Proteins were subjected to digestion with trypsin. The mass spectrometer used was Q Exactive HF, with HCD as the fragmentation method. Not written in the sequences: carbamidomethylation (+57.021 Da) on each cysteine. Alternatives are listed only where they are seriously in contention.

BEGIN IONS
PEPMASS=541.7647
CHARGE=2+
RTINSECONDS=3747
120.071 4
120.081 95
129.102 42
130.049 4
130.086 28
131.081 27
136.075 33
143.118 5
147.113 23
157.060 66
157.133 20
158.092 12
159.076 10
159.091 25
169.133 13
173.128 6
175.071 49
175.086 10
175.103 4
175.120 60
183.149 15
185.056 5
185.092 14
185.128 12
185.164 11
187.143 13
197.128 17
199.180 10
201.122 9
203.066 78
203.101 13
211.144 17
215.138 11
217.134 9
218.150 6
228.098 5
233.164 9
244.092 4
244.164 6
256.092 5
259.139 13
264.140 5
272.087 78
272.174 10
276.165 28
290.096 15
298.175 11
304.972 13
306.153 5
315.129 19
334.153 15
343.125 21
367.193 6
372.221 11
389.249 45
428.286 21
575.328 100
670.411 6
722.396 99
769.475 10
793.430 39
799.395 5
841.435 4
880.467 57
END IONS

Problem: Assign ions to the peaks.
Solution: 175.120: y1 +R, 276.165: y2 +T, 389.249: y3 +L, 575.328: y4 +W, 722.396: y5 +F, 793.430: y6 +A, 880.467: y7 +S, 203.066: b2 +SD, 290.096: b3 +S, 158.092: y1-NH3, 259.139: y2-NH3, 372.221: y3-NH3, 185.056: b2-H2O, 272.087: b3-H2O, 343.125: b4-H2O, 175.071: a2, 131.081: int. SA-CO, 159.076: int. SA, 187.143: int. LT-CO, 197.128: int. LT-H2O, 215.138: int. LT, 334.153: int. FW, 120.081: imm. F, 159.091: imm. W

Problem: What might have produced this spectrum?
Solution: SDSAFWLTR, secure

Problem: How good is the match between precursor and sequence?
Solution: By calculation the m/z is 541.7669, which means an error of -4.1 ppm.

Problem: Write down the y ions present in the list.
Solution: y1, y2, y3, y4, y5, y6 and y7.

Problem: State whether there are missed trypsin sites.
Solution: No.